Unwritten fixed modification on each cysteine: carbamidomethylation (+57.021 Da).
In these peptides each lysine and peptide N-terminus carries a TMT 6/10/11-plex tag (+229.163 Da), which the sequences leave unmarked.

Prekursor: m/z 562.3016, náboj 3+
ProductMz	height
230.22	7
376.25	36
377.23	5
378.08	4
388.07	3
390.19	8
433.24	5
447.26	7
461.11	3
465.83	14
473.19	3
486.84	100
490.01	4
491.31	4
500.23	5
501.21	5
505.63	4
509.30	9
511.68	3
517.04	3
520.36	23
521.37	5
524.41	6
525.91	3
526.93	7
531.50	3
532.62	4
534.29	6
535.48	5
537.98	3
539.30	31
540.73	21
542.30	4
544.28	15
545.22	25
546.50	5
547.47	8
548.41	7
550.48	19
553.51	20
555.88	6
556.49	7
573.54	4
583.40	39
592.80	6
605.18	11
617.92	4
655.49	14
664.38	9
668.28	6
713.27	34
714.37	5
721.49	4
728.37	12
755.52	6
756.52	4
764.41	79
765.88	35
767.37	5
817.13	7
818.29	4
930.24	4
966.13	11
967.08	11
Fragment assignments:
y1	376.25
y1 13C	377.23
b6^2	465.83
b7^2	509.30
y2	539.30
y7^2	540.73
b3	605.18
b9^2	655.49
y3	668.28
y4	755.52
ID: DM(+15.99)IPDLSEYK, probability 90%
Modified residues: oxidation on M2
Formula: C69[13C]8H123N13[15N]2O24S
Precursor error: +2.0 ppm
Explained intensity: 19%
Backbone bonds with an ion: 5 of 9
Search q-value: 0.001
From protein: Dynamin-like GTPase OPA1, mitochondrial (OPA1, O60313)
Position in protein: 124-133
Precursor neutral mass: 1683.883 Da

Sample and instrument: The biological source of the sample is Homo sapiens. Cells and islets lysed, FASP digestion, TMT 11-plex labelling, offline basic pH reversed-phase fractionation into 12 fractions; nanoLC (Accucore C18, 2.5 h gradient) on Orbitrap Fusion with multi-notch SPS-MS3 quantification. The sample: run type: fraction series; material: hiPSC-derived pancreatic endocrine cells and adult pancreatic islets (mixed in TMT pool); extract: basic pH reversed-phase peptide fraction. Enzymatic digestion was performed using trypsin. For these measurements the instrument was Orbitrap Fusion and fragmentation was done by CID. Fragment m/z values are accurate only to about 0.5.